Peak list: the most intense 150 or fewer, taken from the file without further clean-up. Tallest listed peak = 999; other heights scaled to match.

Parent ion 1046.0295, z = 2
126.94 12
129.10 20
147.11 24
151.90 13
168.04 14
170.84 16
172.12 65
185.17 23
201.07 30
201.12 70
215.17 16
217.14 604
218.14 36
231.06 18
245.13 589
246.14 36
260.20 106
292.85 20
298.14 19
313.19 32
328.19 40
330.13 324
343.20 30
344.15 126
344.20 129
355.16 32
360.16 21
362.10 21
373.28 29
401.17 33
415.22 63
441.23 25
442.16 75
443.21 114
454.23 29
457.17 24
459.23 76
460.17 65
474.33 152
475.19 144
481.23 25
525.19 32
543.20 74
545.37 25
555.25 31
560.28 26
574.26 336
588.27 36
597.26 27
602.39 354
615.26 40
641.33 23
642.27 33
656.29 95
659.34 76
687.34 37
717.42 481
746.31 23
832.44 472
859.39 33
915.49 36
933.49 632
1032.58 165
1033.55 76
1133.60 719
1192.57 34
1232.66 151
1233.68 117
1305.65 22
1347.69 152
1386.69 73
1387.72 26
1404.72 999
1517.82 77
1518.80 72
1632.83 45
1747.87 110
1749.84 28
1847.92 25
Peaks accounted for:
- y1, 147.11
- y2, 260.20
- y3, 373.28
- y4, 474.33
- y5, 545.37
- y6, 602.39
- y7, 717.42
- y8, 832.44
- y9, 933.49
- y11, 1133.60
- y12, 1232.66
- y13, 1347.69
- y14, 1404.72
- y15, 1517.82
- y16, 1632.83
- y17, 1747.87
- b2, 245.13
- b3, 344.20
- b4, 459.23
- b5, 574.26
- b6, 687.34
- b8, 859.39
- y1-H2O, 129.10
- y9-H2O, 915.49
- y14-H2O, 1386.69
- a2, 217.14
- a6, 659.34
- internal VT, 201.12
- internal DD, 231.06
- internal LVD, 328.19
- internal VDD, 330.13
- internal GATI, 343.20
- internal DDI, 344.15
- internal DDIG, 401.17
- internal DVTV, 415.22
- internal LVDD, 443.21
- a2+i, 218.14
- b2+i, 246.14
Sequence: MLVDDIGDVTVTN[Deamidated]DGATILK [0.99]
Mods: deamidation on N13; Formula: C89H151N21O34S; Matched intensity: 81%; Bonds covered: 17 of 19; Neutral mass: 2090.044 Da; Order not fixed by the main ion series: M1-L2, T10-V11

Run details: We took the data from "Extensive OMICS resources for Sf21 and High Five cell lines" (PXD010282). Species in the dataset: Spodoptera frugiperda and Trichoplusia ni. The sample: strain: High Five; material: cells; extract: tryptic peptides, high pH reversed-phase prefractionated; method: MaxQuant Andromeda peak list, HCD FTMS. Protease: trypsin. Multiply charged fragments may be listed at their singly charged m/z, since the data were charge-deconvoluted.